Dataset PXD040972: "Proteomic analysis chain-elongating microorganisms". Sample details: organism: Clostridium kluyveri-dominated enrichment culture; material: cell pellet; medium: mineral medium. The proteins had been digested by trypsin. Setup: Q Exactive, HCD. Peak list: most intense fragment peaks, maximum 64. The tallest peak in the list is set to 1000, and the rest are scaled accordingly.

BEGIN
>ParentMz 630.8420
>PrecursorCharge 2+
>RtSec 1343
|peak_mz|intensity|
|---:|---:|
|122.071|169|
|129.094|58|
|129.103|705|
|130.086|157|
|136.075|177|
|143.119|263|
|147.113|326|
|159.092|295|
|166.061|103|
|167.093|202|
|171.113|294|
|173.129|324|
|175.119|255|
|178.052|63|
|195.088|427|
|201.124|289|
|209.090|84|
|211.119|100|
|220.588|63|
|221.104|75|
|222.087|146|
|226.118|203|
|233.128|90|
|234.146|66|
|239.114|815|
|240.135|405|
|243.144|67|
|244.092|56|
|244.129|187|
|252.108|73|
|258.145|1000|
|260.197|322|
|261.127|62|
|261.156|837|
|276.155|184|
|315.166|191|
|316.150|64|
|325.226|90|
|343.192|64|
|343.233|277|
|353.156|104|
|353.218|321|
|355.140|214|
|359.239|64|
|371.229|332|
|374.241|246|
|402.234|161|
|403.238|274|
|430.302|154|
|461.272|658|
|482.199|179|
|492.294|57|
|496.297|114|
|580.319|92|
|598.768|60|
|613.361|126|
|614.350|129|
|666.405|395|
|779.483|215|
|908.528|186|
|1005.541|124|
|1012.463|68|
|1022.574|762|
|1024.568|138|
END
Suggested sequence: THNEIGIHAIR (99%)
Elemental formula: C54H89N19O16
Monoisotopic mass: 1259.6735 Da
Precursor error: -3.2 ppm
Stretches of unproven order: G6-I7, A9-I10
Assigned peaks: 175.119 y1, 211.119 a2, 221.104 b2-H2O, 239.114 b2, 353.156 b3, 359.239 y3, 482.199 b4, 496.297 y4, 580.319 y10^2+, 666.405 y6, 779.483 y7, 908.528 y8, 1005.541 y9-NH3, 1022.574 y9